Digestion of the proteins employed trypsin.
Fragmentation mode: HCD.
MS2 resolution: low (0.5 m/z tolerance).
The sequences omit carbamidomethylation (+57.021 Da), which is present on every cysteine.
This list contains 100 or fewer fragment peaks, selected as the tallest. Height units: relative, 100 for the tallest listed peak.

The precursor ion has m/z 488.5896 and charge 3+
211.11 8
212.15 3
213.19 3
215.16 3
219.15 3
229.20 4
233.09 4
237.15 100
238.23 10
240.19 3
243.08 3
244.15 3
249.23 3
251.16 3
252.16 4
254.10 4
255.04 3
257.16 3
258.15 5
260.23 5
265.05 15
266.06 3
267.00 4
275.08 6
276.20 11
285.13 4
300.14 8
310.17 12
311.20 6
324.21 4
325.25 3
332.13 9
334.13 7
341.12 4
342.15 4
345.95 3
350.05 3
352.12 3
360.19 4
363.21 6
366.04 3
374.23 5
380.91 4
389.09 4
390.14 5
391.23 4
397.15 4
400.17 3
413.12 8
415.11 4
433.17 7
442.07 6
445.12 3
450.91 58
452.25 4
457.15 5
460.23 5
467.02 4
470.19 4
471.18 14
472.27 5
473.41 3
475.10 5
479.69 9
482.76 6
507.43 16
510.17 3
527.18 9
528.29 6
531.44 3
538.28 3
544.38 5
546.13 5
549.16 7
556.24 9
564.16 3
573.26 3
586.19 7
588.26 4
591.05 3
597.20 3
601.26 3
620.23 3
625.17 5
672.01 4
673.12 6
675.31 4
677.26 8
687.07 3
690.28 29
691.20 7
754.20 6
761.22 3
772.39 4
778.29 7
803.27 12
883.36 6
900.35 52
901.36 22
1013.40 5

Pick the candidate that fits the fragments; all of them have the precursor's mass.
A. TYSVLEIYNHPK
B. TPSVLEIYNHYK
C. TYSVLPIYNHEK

TYSVLPIYNHEK, labeled C. The counts of b and y ions that match are 9 for A, 1 for B and 13 for C.

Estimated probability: 99%
Annotation: {"276.20": "y2", "413.12": "y3", "527.18": "y4", "690.28": "y5", "803.27": "y6", "900.35": "y7", "450.91": "y7^2", "1013.40": "y8", "507.43": "y8^2", "265.05": "b2", "352.12": "b3", "564.16": "b5", "433.17": "b4-18", "237.15": "a2", "691.20": "y5 M+1", "901.36": "y7 M+1"}